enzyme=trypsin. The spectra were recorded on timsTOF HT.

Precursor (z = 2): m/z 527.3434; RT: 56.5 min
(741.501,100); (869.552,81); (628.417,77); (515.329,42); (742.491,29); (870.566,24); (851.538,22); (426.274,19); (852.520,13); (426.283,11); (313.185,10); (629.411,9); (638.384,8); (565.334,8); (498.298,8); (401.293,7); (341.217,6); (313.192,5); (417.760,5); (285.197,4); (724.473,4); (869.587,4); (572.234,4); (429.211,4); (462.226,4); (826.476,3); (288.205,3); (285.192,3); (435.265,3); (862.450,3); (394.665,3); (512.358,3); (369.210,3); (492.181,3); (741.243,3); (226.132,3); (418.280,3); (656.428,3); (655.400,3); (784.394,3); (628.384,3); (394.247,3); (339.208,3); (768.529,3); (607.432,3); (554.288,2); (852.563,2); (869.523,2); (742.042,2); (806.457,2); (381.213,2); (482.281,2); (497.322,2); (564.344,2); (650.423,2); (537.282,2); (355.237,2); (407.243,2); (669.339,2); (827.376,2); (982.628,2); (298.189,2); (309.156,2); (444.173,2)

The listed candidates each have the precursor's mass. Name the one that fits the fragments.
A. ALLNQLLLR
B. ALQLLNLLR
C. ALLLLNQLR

B, sequence ALQLLNLLR. Series b and y, matched ions: 4 for A, 9 for B and 3 for C.

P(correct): 0.99
Marked peaks: 288.21 -> y2, 401.29 -> y3, 515.33 -> y4, 628.42 -> y5, 741.50 -> y6, 869.55 -> y7, 982.63 -> y8, 313.19 -> b3, 426.27 -> b4, 497.32 -> y4-H2O, 498.30 -> y4-NH3, 724.47 -> y6-NH3, 852.52 -> y7-NH3, 285.19 -> a3, 341.22 -> internal LLN, 355.24 -> internal LQL